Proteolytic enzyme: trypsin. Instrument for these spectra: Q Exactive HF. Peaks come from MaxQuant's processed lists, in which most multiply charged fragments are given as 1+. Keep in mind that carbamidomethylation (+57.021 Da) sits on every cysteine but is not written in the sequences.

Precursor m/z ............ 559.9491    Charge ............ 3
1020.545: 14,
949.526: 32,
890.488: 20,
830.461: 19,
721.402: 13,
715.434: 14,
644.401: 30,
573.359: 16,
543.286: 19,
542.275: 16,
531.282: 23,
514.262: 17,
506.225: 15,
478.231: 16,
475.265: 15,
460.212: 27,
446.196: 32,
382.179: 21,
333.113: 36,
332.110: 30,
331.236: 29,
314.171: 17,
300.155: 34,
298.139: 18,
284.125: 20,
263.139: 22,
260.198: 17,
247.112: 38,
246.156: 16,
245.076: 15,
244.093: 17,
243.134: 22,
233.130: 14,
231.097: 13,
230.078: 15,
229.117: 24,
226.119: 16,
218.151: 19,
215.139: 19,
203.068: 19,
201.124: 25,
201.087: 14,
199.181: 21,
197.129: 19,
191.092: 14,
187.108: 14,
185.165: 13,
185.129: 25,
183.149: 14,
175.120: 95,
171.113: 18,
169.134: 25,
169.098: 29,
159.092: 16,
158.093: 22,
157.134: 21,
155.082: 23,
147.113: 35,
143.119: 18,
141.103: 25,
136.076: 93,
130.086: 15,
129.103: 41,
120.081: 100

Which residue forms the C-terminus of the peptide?
Lysine, i.e. K.

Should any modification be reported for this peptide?
No, none.

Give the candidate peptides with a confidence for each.
GGDYLVDQDAAEILAK [99%]

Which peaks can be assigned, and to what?
147.113  y(1)
218.151  y(2)
331.236  y(3)
573.359  y(5)
644.401  y(6)
715.434  y(7)
830.461  y(8)
230.078  b(3)
506.225  b(5)
129.103  y(1)-H2O
130.086  y(1)-NH3
201.124  y(2)-NH3
478.231  a(5)
314.171  internal AEI
136.076  imm(Y)

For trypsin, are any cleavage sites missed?
None present.